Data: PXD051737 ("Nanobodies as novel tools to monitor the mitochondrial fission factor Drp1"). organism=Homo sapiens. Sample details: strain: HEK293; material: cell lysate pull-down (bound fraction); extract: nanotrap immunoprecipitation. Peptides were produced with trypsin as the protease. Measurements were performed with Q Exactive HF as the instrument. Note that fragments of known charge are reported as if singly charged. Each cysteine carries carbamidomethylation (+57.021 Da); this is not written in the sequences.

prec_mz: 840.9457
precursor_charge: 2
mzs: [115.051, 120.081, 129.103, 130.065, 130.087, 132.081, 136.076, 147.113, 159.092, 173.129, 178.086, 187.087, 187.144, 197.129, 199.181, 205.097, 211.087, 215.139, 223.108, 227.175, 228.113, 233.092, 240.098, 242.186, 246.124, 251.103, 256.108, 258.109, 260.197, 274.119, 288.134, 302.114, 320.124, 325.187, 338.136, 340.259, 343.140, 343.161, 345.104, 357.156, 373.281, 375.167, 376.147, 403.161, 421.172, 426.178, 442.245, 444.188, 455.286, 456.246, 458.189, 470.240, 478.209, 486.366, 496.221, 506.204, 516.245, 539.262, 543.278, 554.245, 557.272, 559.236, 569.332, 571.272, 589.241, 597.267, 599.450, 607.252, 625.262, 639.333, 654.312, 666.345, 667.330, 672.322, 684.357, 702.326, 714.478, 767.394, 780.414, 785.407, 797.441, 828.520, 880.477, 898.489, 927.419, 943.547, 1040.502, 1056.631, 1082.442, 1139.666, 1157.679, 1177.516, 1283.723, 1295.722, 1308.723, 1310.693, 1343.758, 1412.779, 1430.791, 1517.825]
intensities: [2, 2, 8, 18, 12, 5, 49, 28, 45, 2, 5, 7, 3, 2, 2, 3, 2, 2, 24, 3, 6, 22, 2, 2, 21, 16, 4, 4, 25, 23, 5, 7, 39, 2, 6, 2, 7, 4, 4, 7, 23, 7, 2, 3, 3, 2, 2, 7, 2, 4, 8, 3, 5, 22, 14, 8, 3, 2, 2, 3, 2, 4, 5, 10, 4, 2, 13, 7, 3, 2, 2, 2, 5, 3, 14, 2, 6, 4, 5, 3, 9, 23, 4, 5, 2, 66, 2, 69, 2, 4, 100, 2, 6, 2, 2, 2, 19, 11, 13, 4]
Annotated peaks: 147.113 is y(1) +K; 260.197 is y(2) +I; 373.281 is y(3) +L; 486.366 is y(4) +L; 599.450 is y(5) +I; 714.478 is y(6) +D; 828.520 is y(7) +N; 943.547 is y(8) +D; 1056.631 is y(9) +L; 1157.679 is y(10) +T; 1343.758 is y(11) +W; 1430.791 is y(12) +S; 1517.825 is y(13) +S; 251.103 is b(2) +YS; 338.136 is b(3) +S; 625.262 is b(5) +WT; 1082.442 is b(9); 129.103 is y(1)-H2O; 130.087 is y(1)-NH3; 242.186 is y(2)-H2O; 1139.666 is y(10)-H2O; 1412.779 is y(12)-H2O; 233.092 is b(2)-H2O; 320.124 is b(3)-H2O; 506.204 is b(4)-H2O; 607.252 is b(5)-H2O; 1177.516 is b(10)-H2O; 223.108 is a(2); 597.267 is a(5); 187.144 is internal TL-CO; 197.129 is internal TL-H2O; 199.181 is internal IL-CO; 215.139 is internal TL; 227.175 is internal IL; 246.124 is internal SW-CO; 256.108 is internal SW-H2O; 274.119 is internal SW; 288.134 is internal WT; 340.259 is internal ILL; 343.161 is internal LDN; 345.104 is internal DND; 357.156 is internal SWT-H2O; 375.167 is internal SWT; 455.286 is internal DILL; 456.246 is internal NDIL; 458.189 is internal LDND; 516.245 is internal WTLD; 136.076 is imm(Y); 159.092 is imm(W)
Candidate sequences:
1) YSSWTLDNDILLIK, 99%
Mods: none
Calculated mass: 1679.8770 Da
Mass error: -0.1 ppm
Matched intensity: 78%
Backbone bonds with an ion: 13 of 13
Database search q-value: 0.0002
From protein: Anionic trypsin (Q29463)
Location: 99-112
Protein's organism: Bos taurus
Neutral mass: 1679.877 Da